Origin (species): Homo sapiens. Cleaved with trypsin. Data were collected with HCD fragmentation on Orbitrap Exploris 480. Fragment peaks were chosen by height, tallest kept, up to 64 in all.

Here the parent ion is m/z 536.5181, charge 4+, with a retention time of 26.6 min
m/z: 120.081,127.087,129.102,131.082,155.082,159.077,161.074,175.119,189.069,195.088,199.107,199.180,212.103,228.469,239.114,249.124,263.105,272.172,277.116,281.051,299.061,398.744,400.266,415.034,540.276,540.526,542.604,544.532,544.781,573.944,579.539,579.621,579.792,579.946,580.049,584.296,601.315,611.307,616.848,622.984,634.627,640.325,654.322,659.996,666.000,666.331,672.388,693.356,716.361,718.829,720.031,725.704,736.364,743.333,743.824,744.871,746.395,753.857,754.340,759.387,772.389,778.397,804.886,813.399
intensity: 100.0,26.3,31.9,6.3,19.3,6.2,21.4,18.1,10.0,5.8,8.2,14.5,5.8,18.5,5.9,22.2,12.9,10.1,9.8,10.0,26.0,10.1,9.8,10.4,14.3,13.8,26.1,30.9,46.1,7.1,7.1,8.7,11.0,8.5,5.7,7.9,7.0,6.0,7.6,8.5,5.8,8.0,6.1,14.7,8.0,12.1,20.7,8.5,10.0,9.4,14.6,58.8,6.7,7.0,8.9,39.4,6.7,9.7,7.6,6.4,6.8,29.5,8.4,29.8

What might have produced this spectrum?
FELQHGTEEQQEEVRKR - 0.99

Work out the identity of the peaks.
  120.081 F immonium
  744.871 y12²⁺
  813.399 b7
  542.604 y13³⁺
  249.124 a2
  175.119 y1
  666.331 y16³⁺ M+1
  716.361 y11²⁺
  277.116 b2
  622.984 y15³⁺
  804.886 y13-NH3²⁺
  666.000 y16³⁺
  601.315 y9²⁺
  736.364 y12-NH3²⁺

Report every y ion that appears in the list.
y1, y9, y11, y12, y13, y15 and y16.